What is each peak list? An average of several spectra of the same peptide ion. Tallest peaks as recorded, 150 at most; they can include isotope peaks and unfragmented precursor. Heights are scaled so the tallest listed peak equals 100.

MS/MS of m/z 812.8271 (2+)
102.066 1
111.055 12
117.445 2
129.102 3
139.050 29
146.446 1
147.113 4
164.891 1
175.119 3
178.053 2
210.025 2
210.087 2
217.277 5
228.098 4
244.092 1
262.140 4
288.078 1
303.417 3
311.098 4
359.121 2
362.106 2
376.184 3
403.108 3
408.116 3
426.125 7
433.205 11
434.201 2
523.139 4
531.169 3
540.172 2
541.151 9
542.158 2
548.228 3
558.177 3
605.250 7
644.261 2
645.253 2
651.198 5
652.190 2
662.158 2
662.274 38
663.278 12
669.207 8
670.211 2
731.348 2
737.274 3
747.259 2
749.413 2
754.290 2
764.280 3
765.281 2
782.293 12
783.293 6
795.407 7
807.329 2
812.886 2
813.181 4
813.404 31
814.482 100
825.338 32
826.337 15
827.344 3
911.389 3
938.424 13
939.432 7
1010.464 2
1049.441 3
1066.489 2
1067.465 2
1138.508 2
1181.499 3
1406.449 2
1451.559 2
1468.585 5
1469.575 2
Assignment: (carb)-GGNGDDQLYGGDGNDK (99%)
What each peak is: [(129.102, "y1-18"), (147.113, "y1"), (244.092, "int. DQ"), (262.140, "y2"), (288.078, "int. GDD"), (359.121, "int. DDQ"), (376.184, "y3"), (433.205, "y4"), (434.201, "y4 13C"), (548.228, "y5"), (605.250, "y6"), (644.261, "y7-18"), (645.253, "y7-17"), (662.274, "y7"), (663.278, "y7 13C"), (754.290, "y15-17^2"), (782.293, "b8-18"), (783.293, "b8-18 13C"), (807.329, "y8-18"), (825.338, "y8"), (826.337, "y8 13C"), (827.344, "y8 13C2"), (938.424, "y9"), (939.432, "y9 13C"), (1049.441, "y10-17"), (1066.489, "y10"), (1181.499, "y11")]

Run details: Organism(s): Escherichia coli. The fragments were produced by HCD.